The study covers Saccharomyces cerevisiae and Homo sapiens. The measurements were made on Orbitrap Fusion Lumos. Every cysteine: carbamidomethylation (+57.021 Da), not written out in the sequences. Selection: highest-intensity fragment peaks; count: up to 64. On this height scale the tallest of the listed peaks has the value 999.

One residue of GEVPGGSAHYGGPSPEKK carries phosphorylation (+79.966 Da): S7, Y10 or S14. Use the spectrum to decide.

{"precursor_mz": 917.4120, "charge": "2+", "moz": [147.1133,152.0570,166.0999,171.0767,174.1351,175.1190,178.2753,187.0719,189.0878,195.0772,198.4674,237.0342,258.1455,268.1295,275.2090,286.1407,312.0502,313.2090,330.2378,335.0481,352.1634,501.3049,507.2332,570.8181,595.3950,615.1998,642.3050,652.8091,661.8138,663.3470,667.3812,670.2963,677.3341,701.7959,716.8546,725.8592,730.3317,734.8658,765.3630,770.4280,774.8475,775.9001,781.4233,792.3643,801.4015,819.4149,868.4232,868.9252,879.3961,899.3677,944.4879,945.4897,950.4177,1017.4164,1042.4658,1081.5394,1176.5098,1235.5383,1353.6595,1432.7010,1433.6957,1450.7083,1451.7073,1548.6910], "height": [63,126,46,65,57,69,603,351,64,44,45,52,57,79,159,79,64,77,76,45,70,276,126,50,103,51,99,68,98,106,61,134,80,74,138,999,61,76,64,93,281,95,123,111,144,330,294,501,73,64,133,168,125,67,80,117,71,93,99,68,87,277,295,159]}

The signal assigned to y6 at 765.3630 and y8 at 879.3961 is compatible with S14 and not with Y10. With the modification on S14 there is a fit to b9 at 792.3643, y8 at 879.3961 and y9 at 1042.4658; with it on S7 there is not. The modification resides on S14; written in full, GEVPGGSAHYGGPS(+79.97)PEKK.

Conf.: 99%
Peaks accounted for: 147.1133 is y1, 275.2090 is y2, 501.3049 is y4, 765.3630 is y6, 879.3961 is y8, 1042.4658 is y9, 1548.6910 is y15, 774.8475 is y15++, 187.0719 is b2, 286.1407 is b3, 792.3643 is b9, 667.3812 is y6-H3PO4, 781.4233 is y8-H3PO4, 944.4879 is y9-H3PO4, 1081.5394 is y10-H3PO4, 1353.6595 is y14-H3PO4, 677.3341 is y14-H3PO4++, 1450.7083 is y15-H3PO4, 725.8592 is y15-H3PO4++, 268.1295 is b3-H2O, 1235.5383 is b14-H3PO4, 258.1455 is a3, 868.4232 is precursor-H3PO4++, 507.2332 is int. PGGSAH, 868.9252 is precursor-H3PO4++ isotope, 1451.7073 is y15-H3PO4 isotope